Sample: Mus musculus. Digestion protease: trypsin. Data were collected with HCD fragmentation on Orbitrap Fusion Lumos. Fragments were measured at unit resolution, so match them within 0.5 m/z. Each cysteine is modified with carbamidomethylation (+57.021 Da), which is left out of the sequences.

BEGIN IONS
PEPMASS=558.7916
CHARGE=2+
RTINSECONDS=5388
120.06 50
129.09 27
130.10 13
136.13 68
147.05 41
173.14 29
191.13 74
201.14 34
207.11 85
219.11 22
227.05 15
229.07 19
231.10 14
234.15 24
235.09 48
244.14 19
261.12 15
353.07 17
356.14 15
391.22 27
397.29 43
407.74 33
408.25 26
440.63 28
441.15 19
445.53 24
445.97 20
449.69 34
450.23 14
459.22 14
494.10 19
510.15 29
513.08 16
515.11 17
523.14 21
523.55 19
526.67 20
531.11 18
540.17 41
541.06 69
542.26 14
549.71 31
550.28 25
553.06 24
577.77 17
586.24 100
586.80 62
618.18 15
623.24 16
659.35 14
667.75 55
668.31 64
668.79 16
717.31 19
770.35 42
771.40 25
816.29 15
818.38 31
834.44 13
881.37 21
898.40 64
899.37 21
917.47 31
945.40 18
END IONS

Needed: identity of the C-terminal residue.
K, that is, lysine.

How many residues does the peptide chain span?
9 amino acid residues.

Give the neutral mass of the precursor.
It comes to 1115.569 Da, via (m/z − 1.00728) × 2.

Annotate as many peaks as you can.
120.06 [imm F], 129.09 [y1-H2O+], 136.13 [imm Y], 147.05 [y1+], 191.13 [a2+], 201.14 [b2-H2O+], 219.11 [b2+], 234.15 [y2+], 397.29 [y3+], 449.69 [y7++], 494.10 [b4+], 510.15 [y4+], 549.71 [prec-H2O++], 623.24 [y5+], 770.35 [y6+], 771.40 [y6+ isotope], 881.37 [y7-NH3+], 898.40 [y7+], 899.37 [y7+ isotope]

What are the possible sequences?
1) AFQM(ox)LLYSK - near certain, 99%

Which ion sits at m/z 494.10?
m/z 494.10 is assigned as b4+, that is, the first 4 residues (AFQM), charge 1+.